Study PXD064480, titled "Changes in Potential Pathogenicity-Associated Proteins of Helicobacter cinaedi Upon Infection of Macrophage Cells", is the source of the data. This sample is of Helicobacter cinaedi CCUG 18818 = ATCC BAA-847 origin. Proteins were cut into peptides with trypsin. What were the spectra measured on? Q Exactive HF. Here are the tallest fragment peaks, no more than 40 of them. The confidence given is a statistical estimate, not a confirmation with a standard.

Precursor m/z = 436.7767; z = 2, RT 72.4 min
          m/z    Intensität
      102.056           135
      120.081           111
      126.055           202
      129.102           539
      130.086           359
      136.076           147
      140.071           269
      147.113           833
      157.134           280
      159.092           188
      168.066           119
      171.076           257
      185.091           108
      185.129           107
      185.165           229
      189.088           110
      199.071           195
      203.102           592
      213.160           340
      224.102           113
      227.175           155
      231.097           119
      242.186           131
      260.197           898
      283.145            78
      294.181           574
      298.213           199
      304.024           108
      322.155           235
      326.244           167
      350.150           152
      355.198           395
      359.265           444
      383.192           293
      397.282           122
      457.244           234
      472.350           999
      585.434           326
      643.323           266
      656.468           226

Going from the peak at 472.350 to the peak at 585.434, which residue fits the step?
They sit 113.084 apart, and that matches leucine or isoleucine (L/I) (residue mass 113.084).

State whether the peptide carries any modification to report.
No, none to report.

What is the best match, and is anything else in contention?
ESAILVLK
Conf.: high

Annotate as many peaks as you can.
{"147.113": "y1", "260.197": "y2", "359.265": "y3", "472.350": "y4", "585.434": "y5", "656.468": "y6", "129.102": "y1-18", "130.086": "y1-17", "242.186": "y2-18", "199.071": "b2-18", "383.192": "b4-18", "102.056": "a1", "189.088": "a2", "157.134": "internal AI-28", "185.129": "internal AI", "185.165": "internal LV-28", "213.160": "internal LV", "227.175": "internal IL", "298.213": "internal AIL", "326.244": "internal ILV", "397.282": "internal AILV"}

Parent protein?
50S ribosomal protein L3 (rplC, A0AAI8MLM1), residues 168 to 175.

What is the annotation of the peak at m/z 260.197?
The signal at m/z 260.197 corresponds to y2, namely the last 2 residues (LK), charge 1+.

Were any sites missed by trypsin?
No site was missed.